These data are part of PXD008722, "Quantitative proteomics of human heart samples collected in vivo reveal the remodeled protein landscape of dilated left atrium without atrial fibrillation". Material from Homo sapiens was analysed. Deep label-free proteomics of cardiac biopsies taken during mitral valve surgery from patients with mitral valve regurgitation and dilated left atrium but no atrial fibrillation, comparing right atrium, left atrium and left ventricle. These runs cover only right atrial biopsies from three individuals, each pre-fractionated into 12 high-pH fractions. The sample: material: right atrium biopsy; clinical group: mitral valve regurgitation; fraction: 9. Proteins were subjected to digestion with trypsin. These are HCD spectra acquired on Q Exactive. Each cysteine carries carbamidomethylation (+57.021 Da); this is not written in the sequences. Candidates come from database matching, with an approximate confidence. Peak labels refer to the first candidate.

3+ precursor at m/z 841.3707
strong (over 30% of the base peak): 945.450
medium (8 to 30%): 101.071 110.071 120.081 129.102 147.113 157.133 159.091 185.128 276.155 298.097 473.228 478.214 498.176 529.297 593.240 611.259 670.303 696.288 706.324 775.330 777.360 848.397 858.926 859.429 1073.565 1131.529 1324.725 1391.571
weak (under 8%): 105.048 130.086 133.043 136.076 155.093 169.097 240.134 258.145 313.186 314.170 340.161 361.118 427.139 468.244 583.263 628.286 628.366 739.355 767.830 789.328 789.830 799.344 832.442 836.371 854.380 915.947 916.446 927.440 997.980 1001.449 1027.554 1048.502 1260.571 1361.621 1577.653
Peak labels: 945.450 [y9], 110.071 [Imm-H], 611.259 [b5], 1131.529 [y10], 298.097 [b2], 159.091 [Imm-W], 157.133 [internal AL-CO], 777.360 [y7], 848.397 [y8], 478.214 [y4], 129.102 [y1-H2O], 276.155 [y2], 185.128 [internal AL], 593.240 [y5], 120.081 [Imm-F], 706.324 [y6], 696.288 [b11++], 473.228 [y9++], 498.176 [b4], 147.113 [y1], 1391.571 [b11], 1361.621 [y12], 258.145 [y2-H2O], 789.830 [b12++ isotope], 240.134 [internal PAA], 468.244 [internal PAALD], 789.328 [b12++], 1260.571 [y11], 927.440 [y9-H2O], 1577.653 [b12], 854.380 [b7], 130.086 [y1-NH3], 314.170 [internal EAL], 739.355 [b6], 1001.449 [b8], 361.118 [internal CEA], 583.263 [a5], 427.139 [b3], 169.097 [internal PA], 836.371 [b7-H2O], 133.043 [Imm-C(cam)]
Plausible peptides:
1. HCEALKDFCTEWPAALDSDEK | secure, 99%
Mods: only the fixed ones; Calculated monoisotopic mass: 2521.0890 Da; Precursor error: +0.5 ppm; Matched intensity: 74%; Bond coverage: 18 of 20; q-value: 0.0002; Protein: Small ribosomal subunit protein mS35 (MRPS35, P82673); Position in protein: 122-142; Organism: Homo sapiens; Measured neutral mass: 2521.090 Da
Likely also present: QTQPTVNWVVPVADK, charge 2, m/z 841.45; its peaks: 529.297 [y5], 628.366 [y6], 1027.554 [y9], 1324.725 [y12]